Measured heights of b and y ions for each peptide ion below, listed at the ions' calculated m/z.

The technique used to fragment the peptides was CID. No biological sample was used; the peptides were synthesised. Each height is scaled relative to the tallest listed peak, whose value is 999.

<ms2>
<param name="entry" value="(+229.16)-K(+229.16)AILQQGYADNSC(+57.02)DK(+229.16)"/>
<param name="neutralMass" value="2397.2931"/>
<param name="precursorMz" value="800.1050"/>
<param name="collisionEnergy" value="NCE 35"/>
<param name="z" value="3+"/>
<peak_list>
<pt mz="294.218" intensity="20" ann="b1^2"/>
<pt mz="329.736" intensity="80" ann="b2^2"/>
<pt mz="369.686" intensity="20" ann="y4^2"/>
<pt mz="376.276" intensity="460" ann="y1"/>
<pt mz="386.278" intensity="210" ann="b3^2"/>
<pt mz="426.708" intensity="10" ann="y5^2"/>
<pt mz="442.820" intensity="240" ann="b4^2"/>
<pt mz="484.221" intensity="10" ann="y6^2"/>
<pt mz="491.303" intensity="140" ann="y2"/>
<pt mz="506.850" intensity="470" ann="b5^2"/>
<pt mz="519.740" intensity="20" ann="y7^2"/>
<pt mz="570.879" intensity="649" ann="b6^2"/>
<pt mz="587.428" intensity="110" ann="b1"/>
<pt mz="599.390" intensity="929" ann="b7^2"/>
<pt mz="601.271" intensity="40" ann="y8^2"/>
<pt mz="629.782" intensity="40" ann="y9^2"/>
<pt mz="651.333" intensity="310" ann="y3"/>
<pt mz="658.465" intensity="130" ann="b2"/>
<pt mz="680.921" intensity="669" ann="b8^2"/>
<pt mz="693.812" intensity="30" ann="y10^2"/>
<pt mz="716.440" intensity="799" ann="b9^2"/>
<pt mz="738.365" intensity="370" ann="y4"/>
<pt mz="757.841" intensity="40" ann="y11^2"/>
<pt mz="771.549" intensity="200" ann="b3"/>
<pt mz="773.953" intensity="999" ann="b10^2"/>
<pt mz="814.383" intensity="20" ann="y12^2"/>
<pt mz="830.975" intensity="170" ann="b11^2"/>
<pt mz="852.408" intensity="659" ann="y5"/>
<pt mz="874.491" intensity="160" ann="b12^2"/>
<pt mz="884.633" intensity="210" ann="b4"/>
<pt mz="954.506" intensity="70" ann="b13^2"/>
<pt mz="967.435" intensity="539" ann="y6"/>
<pt mz="1012.020" intensity="390" ann="b14^2"/>
<pt mz="1012.692" intensity="659" ann="b5"/>
<pt mz="1038.472" intensity="559" ann="y7"/>
<pt mz="1140.750" intensity="130" ann="b6"/>
<pt mz="1197.772" intensity="90" ann="b7"/>
<pt mz="1201.536" intensity="120" ann="y8"/>
<pt mz="1258.557" intensity="260" ann="y9"/>
<pt mz="1360.835" intensity="50" ann="b8"/>
<pt mz="1386.616" intensity="40" ann="y10"/>
<pt mz="1431.872" intensity="20" ann="b9"/>
<pt mz="1514.674" intensity="10" ann="y11"/>
<pt mz="1546.899" intensity="30" ann="b10"/>
<pt mz="1627.758" intensity="30" ann="y12"/>
</peak_list>
</ms2>

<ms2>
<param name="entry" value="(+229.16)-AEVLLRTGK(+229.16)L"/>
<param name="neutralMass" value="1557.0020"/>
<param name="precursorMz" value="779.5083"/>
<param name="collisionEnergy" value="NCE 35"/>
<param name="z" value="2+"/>
<peak_list>
<pt mz="301.207" intensity="250" ann="b1"/>
<pt mz="402.269" intensity="250" ann="y5^2"/>
<pt mz="430.250" intensity="949" ann="b2"/>
<pt mz="456.297" intensity="50" ann="b6^2"/>
<pt mz="458.811" intensity="30" ann="y6^2"/>
<pt mz="489.360" intensity="110" ann="y2"/>
<pt mz="506.821" intensity="10" ann="b7^2"/>
<pt mz="515.353" intensity="70" ann="y7^2"/>
<pt mz="529.318" intensity="639" ann="b3"/>
<pt mz="535.332" intensity="40" ann="b8^2"/>
<pt mz="546.381" intensity="340" ann="y3"/>
<pt mz="564.887" intensity="939" ann="y8^2"/>
<pt mz="629.408" intensity="250" ann="y9^2"/>
<pt mz="642.402" intensity="709" ann="b4"/>
<pt mz="647.429" intensity="819" ann="y4"/>
<pt mz="713.961" intensity="999" ann="b9^2"/>
<pt mz="755.486" intensity="430" ann="b5"/>
<pt mz="803.530" intensity="360" ann="y5"/>
<pt mz="911.588" intensity="420" ann="b6"/>
<pt mz="916.614" intensity="440" ann="y6"/>
<pt mz="1012.635" intensity="280" ann="b7"/>
<pt mz="1029.698" intensity="579" ann="y7"/>
<pt mz="1069.657" intensity="120" ann="b8"/>
<pt mz="1128.767" intensity="649" ann="y8"/>
<pt mz="1257.809" intensity="410" ann="y9"/>
</peak_list>
</ms2>

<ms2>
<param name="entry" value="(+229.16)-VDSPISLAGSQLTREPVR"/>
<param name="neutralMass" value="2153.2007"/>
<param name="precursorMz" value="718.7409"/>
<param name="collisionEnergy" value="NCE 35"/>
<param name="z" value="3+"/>
<peak_list>
<pt mz="328.696" intensity="20" ann="y5^2"/>
<pt mz="329.239" intensity="80" ann="b1"/>
<pt mz="371.240" intensity="280" ann="y3"/>
<pt mz="435.761" intensity="10" ann="y7^2"/>
<pt mz="444.266" intensity="410" ann="b2"/>
<pt mz="499.791" intensity="10" ann="y8^2"/>
<pt mz="500.283" intensity="70" ann="y4"/>
<pt mz="531.298" intensity="130" ann="b3"/>
<pt mz="543.307" intensity="10" ann="y9^2"/>
<pt mz="571.817" intensity="30" ann="y10^2"/>
<pt mz="607.336" intensity="20" ann="y11^2"/>
<pt mz="628.350" intensity="30" ann="b4"/>
<pt mz="656.384" intensity="50" ann="y5"/>
<pt mz="663.878" intensity="60" ann="y12^2"/>
<pt mz="707.394" intensity="160" ann="y13^2"/>
<pt mz="741.434" intensity="170" ann="b5"/>
<pt mz="757.432" intensity="20" ann="y6"/>
<pt mz="763.936" intensity="10" ann="y14^2"/>
<pt mz="812.462" intensity="150" ann="y15^2"/>
<pt mz="828.466" intensity="330" ann="b6"/>
<pt mz="855.979" intensity="999" ann="y16^2"/>
<pt mz="892.491" intensity="919" ann="b15^2"/>
<pt mz="913.492" intensity="410" ann="y17^2"/>
<pt mz="941.551" intensity="240" ann="b7"/>
<pt mz="990.552" intensity="300" ann="b17^2"/>
<pt mz="998.574" intensity="480" ann="y8"/>
<pt mz="1012.588" intensity="70" ann="b8"/>
<pt mz="1069.609" intensity="30" ann="b9"/>
<pt mz="1142.628" intensity="10" ann="y10"/>
<pt mz="1156.641" intensity="20" ann="b10"/>
<pt mz="1397.784" intensity="20" ann="b12"/>
</peak_list>
</ms2>

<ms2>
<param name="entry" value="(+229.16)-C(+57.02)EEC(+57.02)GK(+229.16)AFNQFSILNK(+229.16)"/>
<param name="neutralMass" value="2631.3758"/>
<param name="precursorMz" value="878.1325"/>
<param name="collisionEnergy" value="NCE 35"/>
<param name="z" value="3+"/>
<peak_list>
<pt mz="376.276" intensity="382" ann="y1"/>
<pt mz="390.201" intensity="118" ann="b1"/>
<pt mz="475.797" intensity="29" ann="y6^2"/>
<pt mz="490.319" intensity="470" ann="y2"/>
<pt mz="519.243" intensity="176" ann="b2"/>
<pt mz="603.403" intensity="676" ann="y3"/>
<pt mz="611.802" intensity="353" ann="b6^2"/>
<pt mz="647.320" intensity="353" ann="b7^2"/>
<pt mz="648.286" intensity="411" ann="b3"/>
<pt mz="670.382" intensity="29" ann="y9^2"/>
<pt mz="716.487" intensity="382" ann="y4"/>
<pt mz="720.854" intensity="353" ann="b8^2"/>
<pt mz="777.876" intensity="529" ann="b9^2"/>
<pt mz="803.519" intensity="735" ann="y5"/>
<pt mz="808.317" intensity="118" ann="b4"/>
<pt mz="841.905" intensity="676" ann="b10^2"/>
<pt mz="865.338" intensity="29" ann="b5"/>
<pt mz="884.530" intensity="59" ann="y11^2"/>
<pt mz="913.040" intensity="118" ann="y12^2"/>
<pt mz="915.439" intensity="470" ann="b11^2"/>
<pt mz="950.587" intensity="970" ann="y6"/>
<pt mz="958.955" intensity="999" ann="b12^2"/>
<pt mz="993.056" intensity="353" ann="y13^2"/>
<pt mz="1015.497" intensity="588" ann="b13^2"/>
<pt mz="1057.577" intensity="470" ann="y14^2"/>
<pt mz="1072.039" intensity="353" ann="b14^2"/>
<pt mz="1078.646" intensity="206" ann="y7"/>
<pt mz="1122.098" intensity="235" ann="y15^2"/>
<pt mz="1129.061" intensity="294" ann="b15^2"/>
<pt mz="1192.689" intensity="323" ann="y8"/>
<pt mz="1222.596" intensity="176" ann="b6"/>
<pt mz="1293.633" intensity="88" ann="b7"/>
<pt mz="1339.757" intensity="176" ann="y9"/>
<pt mz="1410.794" intensity="118" ann="y10"/>
<pt mz="1440.702" intensity="59" ann="b8"/>
<pt mz="1554.745" intensity="59" ann="b9"/>
</peak_list>
</ms2>

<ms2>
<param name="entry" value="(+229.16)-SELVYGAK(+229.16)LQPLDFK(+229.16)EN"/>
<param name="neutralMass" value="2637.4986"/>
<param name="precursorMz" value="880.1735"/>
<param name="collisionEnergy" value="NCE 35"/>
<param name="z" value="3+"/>
<peak_list>
<pt mz="317.202" intensity="20" ann="b1"/>
<pt mz="446.245" intensity="110" ann="b2"/>
<pt mz="546.300" intensity="10" ann="y7^2"/>
<pt mz="559.329" intensity="120" ann="b3"/>
<pt mz="619.361" intensity="20" ann="y3"/>
<pt mz="653.892" intensity="250" ann="b8^2"/>
<pt mz="658.397" intensity="170" ann="b4"/>
<pt mz="710.434" intensity="300" ann="b9^2"/>
<pt mz="766.430" intensity="280" ann="y4"/>
<pt mz="774.464" intensity="999" ann="b10^2"/>
<pt mz="821.461" intensity="120" ann="b5"/>
<pt mz="822.990" intensity="50" ann="b11^2"/>
<pt mz="845.501" intensity="60" ann="y10^2"/>
<pt mz="909.530" intensity="70" ann="y12^2"/>
<pt mz="937.045" intensity="649" ann="b13^2"/>
<pt mz="949.519" intensity="50" ann="b7"/>
<pt mz="991.062" intensity="130" ann="y13^2"/>
<pt mz="994.541" intensity="20" ann="y6"/>
<pt mz="1010.580" intensity="20" ann="b14^2"/>
<pt mz="1040.596" intensity="70" ann="y14^2"/>
<pt mz="1091.593" intensity="350" ann="y7"/>
<pt mz="1097.138" intensity="90" ann="y15^2"/>
<pt mz="1161.659" intensity="40" ann="y16^2"/>
<pt mz="1219.652" intensity="30" ann="y8"/>
<pt mz="1306.777" intensity="20" ann="b8"/>
<pt mz="1332.736" intensity="40" ann="y9"/>
<pt mz="1419.861" intensity="20" ann="b9"/>
<pt mz="1547.920" intensity="40" ann="b10"/>
</peak_list>
</ms2>

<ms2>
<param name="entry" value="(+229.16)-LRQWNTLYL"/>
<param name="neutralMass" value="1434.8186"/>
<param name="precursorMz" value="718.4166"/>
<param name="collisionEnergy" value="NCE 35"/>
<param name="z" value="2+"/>
<peak_list>
<pt mz="295.165" intensity="50" ann="y2"/>
<pt mz="464.272" intensity="50" ann="b5^2"/>
<pt mz="499.355" intensity="20" ann="b2"/>
<pt mz="514.796" intensity="310" ann="b6^2"/>
<pt mz="571.338" intensity="769" ann="b7^2"/>
<pt mz="627.414" intensity="10" ann="b3"/>
<pt mz="652.869" intensity="999" ann="b8^2"/>
<pt mz="813.493" intensity="20" ann="b4"/>
<pt mz="927.536" intensity="30" ann="b5"/>
<pt mz="1028.584" intensity="50" ann="b6"/>
<pt mz="1093.579" intensity="20" ann="y8"/>
<pt mz="1141.668" intensity="160" ann="b7"/>
<pt mz="1304.731" intensity="10" ann="b8"/>
</peak_list>
</ms2>

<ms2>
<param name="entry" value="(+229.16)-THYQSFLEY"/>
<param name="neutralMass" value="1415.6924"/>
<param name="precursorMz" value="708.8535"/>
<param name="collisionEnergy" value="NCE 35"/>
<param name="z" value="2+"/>
<peak_list>
<pt mz="380.203" intensity="50" ann="b4^2"/>
<pt mz="424.208" intensity="70" ann="y3"/>
<pt mz="468.277" intensity="30" ann="b2"/>
<pt mz="497.253" intensity="180" ann="b6^2"/>
<pt mz="553.795" intensity="310" ann="b7^2"/>
<pt mz="618.317" intensity="999" ann="b8^2"/>
<pt mz="631.340" intensity="40" ann="b3"/>
<pt mz="658.308" intensity="10" ann="y5"/>
<pt mz="759.399" intensity="70" ann="b4"/>
<pt mz="846.431" intensity="40" ann="b5"/>
<pt mz="993.499" intensity="90" ann="b6"/>
<pt mz="1106.583" intensity="80" ann="b7"/>
</peak_list>
</ms2>

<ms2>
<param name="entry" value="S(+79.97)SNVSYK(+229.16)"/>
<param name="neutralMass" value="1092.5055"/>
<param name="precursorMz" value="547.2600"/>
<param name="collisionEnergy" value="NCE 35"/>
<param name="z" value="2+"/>
<peak_list>
<pt mz="255.038" intensity="30" ann="b2"/>
<pt mz="363.223" intensity="20" ann="y4^2"/>
<pt mz="369.081" intensity="90" ann="b3"/>
<pt mz="376.276" intensity="450" ann="y1"/>
<pt mz="420.245" intensity="70" ann="y5^2"/>
<pt mz="463.761" intensity="80" ann="y6^2"/>
<pt mz="468.149" intensity="549" ann="b4"/>
<pt mz="539.339" intensity="999" ann="y2"/>
<pt mz="555.181" intensity="60" ann="b5"/>
<pt mz="626.371" intensity="749" ann="y3"/>
<pt mz="718.244" intensity="90" ann="b6"/>
<pt mz="725.440" intensity="150" ann="y4"/>
<pt mz="839.482" intensity="20" ann="y5"/>
</peak_list>
</ms2>

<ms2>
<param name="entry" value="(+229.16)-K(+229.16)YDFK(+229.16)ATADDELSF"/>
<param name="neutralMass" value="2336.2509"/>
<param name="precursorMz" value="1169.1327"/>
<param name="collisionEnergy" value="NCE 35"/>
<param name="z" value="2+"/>
<peak_list>
<pt mz="587.428" intensity="70" ann="b1"/>
<pt mz="750.491" intensity="30" ann="b2"/>
<pt mz="771.468" intensity="60" ann="b7^2"/>
<pt mz="806.987" intensity="80" ann="b8^2"/>
<pt mz="864.500" intensity="819" ann="b9^2"/>
<pt mz="865.518" intensity="549" ann="b3"/>
<pt mz="922.014" intensity="999" ann="b10^2"/>
<pt mz="968.421" intensity="10" ann="y9"/>
<pt mz="986.535" intensity="270" ann="b11^2"/>
<pt mz="1012.587" intensity="30" ann="b4"/>
<pt mz="1043.077" intensity="360" ann="b12^2"/>
<pt mz="1086.593" intensity="190" ann="b13^2"/>
<pt mz="1325.679" intensity="40" ann="y10"/>
<pt mz="1369.845" intensity="30" ann="b5"/>
<pt mz="1440.882" intensity="30" ann="b6"/>
<pt mz="1472.747" intensity="270" ann="y11"/>
<pt mz="1587.774" intensity="10" ann="y12"/>
<pt mz="1750.837" intensity="20" ann="y13"/>
</peak_list>
</ms2>

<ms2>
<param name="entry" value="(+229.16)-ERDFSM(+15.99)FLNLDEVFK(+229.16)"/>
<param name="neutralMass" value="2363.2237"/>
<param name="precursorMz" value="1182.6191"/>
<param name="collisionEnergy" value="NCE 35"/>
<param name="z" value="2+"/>
<peak_list>
<pt mz="523.344" intensity="143" ann="y2"/>
<pt mz="622.413" intensity="143" ann="y3"/>
<pt mz="630.341" intensity="285" ann="b3"/>
<pt mz="751.455" intensity="999" ann="y4"/>
<pt mz="866.482" intensity="143" ann="y5"/>
<pt mz="1003.516" intensity="143" ann="y14^2"/>
<pt mz="1093.609" intensity="143" ann="y7"/>
<pt mz="1613.783" intensity="428" ann="b11"/>
</peak_list>
</ms2>

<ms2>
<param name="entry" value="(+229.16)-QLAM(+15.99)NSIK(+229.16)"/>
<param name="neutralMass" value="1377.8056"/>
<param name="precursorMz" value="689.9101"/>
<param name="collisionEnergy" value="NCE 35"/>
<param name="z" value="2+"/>
<peak_list>
<pt mz="358.229" intensity="999" ann="b1"/>
<pt mz="376.276" intensity="999" ann="y1"/>
<pt mz="471.313" intensity="500" ann="b2"/>
<pt mz="542.350" intensity="500" ann="b3"/>
</peak_list>
</ms2>

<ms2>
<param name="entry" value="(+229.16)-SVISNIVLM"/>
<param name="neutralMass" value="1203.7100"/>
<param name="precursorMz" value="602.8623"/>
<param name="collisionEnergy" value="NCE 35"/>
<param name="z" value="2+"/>
<peak_list>
<pt mz="263.142" intensity="400" ann="y2"/>
<pt mz="362.211" intensity="120" ann="y3"/>
<pt mz="416.271" intensity="80" ann="b2"/>
<pt mz="475.295" intensity="40" ann="y4"/>
<pt mz="529.355" intensity="999" ann="b3"/>
<pt mz="676.370" intensity="320" ann="y6"/>
<pt mz="730.430" intensity="40" ann="b5"/>
<pt mz="789.454" intensity="40" ann="y7"/>
<pt mz="843.514" intensity="320" ann="b6"/>
<pt mz="942.582" intensity="959" ann="b7"/>
<pt mz="1055.666" intensity="80" ann="b8"/>
</peak_list>
</ms2>

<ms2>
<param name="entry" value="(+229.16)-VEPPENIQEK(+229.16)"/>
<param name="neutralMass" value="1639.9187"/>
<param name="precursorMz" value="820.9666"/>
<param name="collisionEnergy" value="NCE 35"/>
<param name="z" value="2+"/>
<peak_list>
<pt mz="329.239" intensity="180" ann="b1"/>
<pt mz="376.276" intensity="140" ann="y1"/>
<pt mz="430.756" intensity="130" ann="y5^2"/>
<pt mz="458.281" intensity="719" ann="b2"/>
<pt mz="505.318" intensity="70" ann="y2"/>
<pt mz="543.803" intensity="20" ann="y7^2"/>
<pt mz="555.334" intensity="40" ann="b3"/>
<pt mz="592.330" intensity="390" ann="y8^2"/>
<pt mz="633.377" intensity="120" ann="y3"/>
<pt mz="656.851" intensity="10" ann="y9^2"/>
<pt mz="746.461" intensity="70" ann="y4"/>
<pt mz="781.429" intensity="100" ann="b5"/>
<pt mz="860.504" intensity="100" ann="y5"/>
<pt mz="895.472" intensity="50" ann="b6"/>
<pt mz="989.547" intensity="30" ann="y6"/>
<pt mz="1008.556" intensity="60" ann="b7"/>
<pt mz="1086.599" intensity="90" ann="y7"/>
<pt mz="1136.615" intensity="50" ann="b8"/>
<pt mz="1183.652" intensity="999" ann="y8"/>
<pt mz="1265.657" intensity="110" ann="b9"/>
<pt mz="1312.695" intensity="130" ann="y9"/>
</peak_list>
</ms2>